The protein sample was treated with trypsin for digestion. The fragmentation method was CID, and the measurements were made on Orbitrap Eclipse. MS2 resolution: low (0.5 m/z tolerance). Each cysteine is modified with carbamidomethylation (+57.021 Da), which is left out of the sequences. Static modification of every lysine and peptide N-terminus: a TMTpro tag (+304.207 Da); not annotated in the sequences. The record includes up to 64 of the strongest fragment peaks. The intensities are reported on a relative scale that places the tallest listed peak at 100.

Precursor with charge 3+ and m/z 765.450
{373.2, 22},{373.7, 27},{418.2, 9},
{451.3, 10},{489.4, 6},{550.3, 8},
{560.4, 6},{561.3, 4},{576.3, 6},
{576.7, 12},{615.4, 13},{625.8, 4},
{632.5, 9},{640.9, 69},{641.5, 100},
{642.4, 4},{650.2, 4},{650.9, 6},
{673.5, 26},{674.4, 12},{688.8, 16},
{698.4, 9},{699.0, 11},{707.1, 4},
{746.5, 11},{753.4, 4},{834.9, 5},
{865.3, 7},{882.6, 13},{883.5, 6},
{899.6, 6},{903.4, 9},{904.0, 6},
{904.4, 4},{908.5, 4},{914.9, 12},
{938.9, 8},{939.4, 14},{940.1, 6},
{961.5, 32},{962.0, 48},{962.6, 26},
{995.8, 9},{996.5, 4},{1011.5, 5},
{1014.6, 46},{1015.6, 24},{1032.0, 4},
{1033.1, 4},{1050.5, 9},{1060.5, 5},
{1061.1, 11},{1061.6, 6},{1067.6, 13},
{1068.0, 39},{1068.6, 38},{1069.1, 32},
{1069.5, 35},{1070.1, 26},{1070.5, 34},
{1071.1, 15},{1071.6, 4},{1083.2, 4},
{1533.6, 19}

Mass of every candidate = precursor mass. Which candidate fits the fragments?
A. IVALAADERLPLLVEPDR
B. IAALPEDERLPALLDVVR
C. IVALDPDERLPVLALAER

B, peptide IAALPEDERLPALLDVVR. Series b and y, matched ions: 4 for A, 20 for B and 5 for C.

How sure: almost certain
Ion assignments:
mz,ion
640.9,y11^2
962.0,b15^2
1014.6,b7
673.5,b4
1015.6,b7 M+1
373.2,y3
939.4,y17^2
882.6,y8
674.4,b4 M+1
576.7,y10^2
1061.1,b17^2
746.5,b11-H2O^2
903.4,y16^2
418.2,b1
995.8,y9
883.5,y8 M+1
560.4,b3
899.6,b6
489.4,b2
707.1,b10^2